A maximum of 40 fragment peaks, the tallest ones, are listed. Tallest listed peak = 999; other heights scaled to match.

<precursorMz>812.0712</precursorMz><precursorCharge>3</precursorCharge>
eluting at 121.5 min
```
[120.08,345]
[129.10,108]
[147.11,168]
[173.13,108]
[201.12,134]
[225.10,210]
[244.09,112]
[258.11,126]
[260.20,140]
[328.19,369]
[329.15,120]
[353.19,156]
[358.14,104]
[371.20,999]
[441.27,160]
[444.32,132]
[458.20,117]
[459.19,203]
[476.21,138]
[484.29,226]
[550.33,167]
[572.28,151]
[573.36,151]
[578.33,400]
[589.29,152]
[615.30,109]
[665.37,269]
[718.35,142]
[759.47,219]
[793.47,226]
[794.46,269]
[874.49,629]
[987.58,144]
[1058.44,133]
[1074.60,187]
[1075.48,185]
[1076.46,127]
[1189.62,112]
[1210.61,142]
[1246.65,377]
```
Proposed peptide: QEAFLENQDLGDSLDSVEALIK
How sure: firm
Mods: none
Mass error: +0.3 ppm
Intensity explained: 55%
Backbone bonds with an ion: 16 of 21
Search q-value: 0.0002
Measured neutral mass: 2433.192 Da
Stretches of unproven order: Q1-E2, N7-D9, S16-V17, A19-L20
Fragment annotation: 120.08 F immonium, 129.10 y1-H2O, 147.11 y1, 173.13 int. SL-CO, 201.12 int. SL, 244.09 int. EN, 258.11 b2, 260.20 y2, 329.15 b3, 358.14 int. NQD, 444.32 y4, 458.20 b4-H2O, 459.19 b4-NH3, 476.21 b4, 572.28 b5-NH3, 573.36 y5, 589.29 b5, 718.35 b6, 759.47 y7, 874.49 y8, 987.58 y9, 1058.44 b9-NH3, 1074.60 y10, 1075.48 b9, 1189.62 y11, 1246.65 y12

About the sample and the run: Digestion: trypsin. Acquisition was done on Q Exactive HF.